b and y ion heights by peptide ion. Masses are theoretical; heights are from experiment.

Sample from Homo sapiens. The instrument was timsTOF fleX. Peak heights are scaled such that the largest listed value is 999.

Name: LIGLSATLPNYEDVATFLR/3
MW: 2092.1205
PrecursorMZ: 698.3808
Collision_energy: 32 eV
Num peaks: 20
284.197 985 b_3
397.281 810 b_4
435.271 747 y_3
536.319 503 y_4
555.350 391 b_6
607.356 999 y_5
656.398 363 b_7
662.830 622 y_11(2+)
706.425 580 y_6
719.372 426 y_12(2+)
769.482 461 b_8
821.452 573 y_7
848.931 245 y_15(2+)
866.535 608 b_9
950.494 538 y_8
980.578 412 b_10
1113.557 217 y_9
1143.641 217 b_11
1227.600 293 y_10
1324.653 356 y_11

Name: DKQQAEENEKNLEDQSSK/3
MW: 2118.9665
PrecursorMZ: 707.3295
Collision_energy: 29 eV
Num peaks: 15
321.177 706 y_3
571.283 742 b_5
646.310 980 y_11(2+)
657.800 467 b_11(2+)
693.305 376 y_6
700.326 266 b_6
714.342 596 b_12(2+)
806.389 541 y_7
810.871 376 y_14(2+)
829.369 477 b_7
836.376 550 b_14(2+)
874.900 586 y_15(2+)
920.432 678 y_8
938.930 999 y_16(2+)
1048.527 367 y_9

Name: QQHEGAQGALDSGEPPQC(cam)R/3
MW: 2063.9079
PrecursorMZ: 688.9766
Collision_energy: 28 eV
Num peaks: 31
329.160 498 y_5(2+)
394.183 403 b_3
418.686 465 b_8(2+)
454.204 275 b_9(2+)
465.709 407 y_8(2+)
510.747 539 b_10(2+)
523.222 337 y_9(2+)
523.226 292 b_4
560.261 300 y_4
568.260 522 b_11(2+)
579.764 415 y_10(2+)
580.247 292 b_5
611.776 366 b_12(2+)
640.287 304 b_13(2+)
651.285 444 b_6
657.314 880 y_5
704.808 999 b_14(2+)
753.334 317 b_15(2+)
779.343 234 b_7
786.356 201 y_6
801.861 501 b_16(2+)
836.365 358 b_8
843.378 312 y_7
907.402 296 b_9
930.410 300 y_8
1020.486 255 b_10
1045.437 243 y_9
1135.513 230 b_11
1158.521 144 y_10
1286.579 275 y_12
1408.609 45 b_14

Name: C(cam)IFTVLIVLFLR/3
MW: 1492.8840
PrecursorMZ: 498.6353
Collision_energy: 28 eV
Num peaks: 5
288.203 999 y_2
435.271 702 y_3
548.355 638 y_4
873.592 850 y_7
946.543 787 b_8

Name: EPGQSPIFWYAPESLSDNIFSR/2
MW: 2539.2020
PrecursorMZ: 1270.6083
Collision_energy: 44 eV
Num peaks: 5
636.346 999 y_5
838.405 345 y_7
951.489 641 y_8
1042.499 679 b_9
1264.617 542 y_11

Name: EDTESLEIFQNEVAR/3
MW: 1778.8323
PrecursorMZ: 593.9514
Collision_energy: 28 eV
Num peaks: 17
246.156 302 y_2
345.224 232 y_3
346.124 351 b_3
358.688 400 y_6(2+)
432.222 330 y_7(2+)
474.267 383 y_4
475.167 259 b_4
562.199 378 b_5
588.310 756 y_5
609.828 405 y_10(2+)
675.283 400 b_6
716.369 999 y_6
804.326 362 b_7
863.437 486 y_7
917.410 275 b_8
976.521 324 y_8
1105.564 270 y_9